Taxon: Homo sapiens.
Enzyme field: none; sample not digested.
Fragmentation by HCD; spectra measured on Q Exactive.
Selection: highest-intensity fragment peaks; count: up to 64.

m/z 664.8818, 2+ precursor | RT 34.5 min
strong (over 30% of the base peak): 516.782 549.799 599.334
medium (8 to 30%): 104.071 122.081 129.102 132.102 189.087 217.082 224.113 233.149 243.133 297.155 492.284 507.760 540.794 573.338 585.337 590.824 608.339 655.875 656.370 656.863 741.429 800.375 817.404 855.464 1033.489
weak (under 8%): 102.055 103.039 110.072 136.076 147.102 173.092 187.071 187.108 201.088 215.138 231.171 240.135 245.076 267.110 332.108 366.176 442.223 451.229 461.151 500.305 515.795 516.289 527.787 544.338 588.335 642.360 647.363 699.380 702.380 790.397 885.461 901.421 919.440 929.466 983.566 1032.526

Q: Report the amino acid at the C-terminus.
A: Leucine or isoleucine, i.e. L/I.

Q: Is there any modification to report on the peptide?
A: No, there is none to report.

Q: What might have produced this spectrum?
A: KEREVVNKDVL
Match confidence: almost certain
Runners-up: none

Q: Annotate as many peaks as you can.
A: y(1) at 132.102, y(2) at 231.171, y(5) at 588.335, b(5) at 642.360, b(6) at 741.429, b(7) at 855.464, b(8) at 983.566, b(8)^2 at 492.284, b(9)^2 at 549.799, b(10)^2 at 599.334, b(2)-H2O at 240.135, b(9)-H2O^2 at 540.794, b(10)-NH3^2 at 590.824, parent-H2O^2 at 655.875, parent-NH3^2 at 656.370, Imm-E at 102.055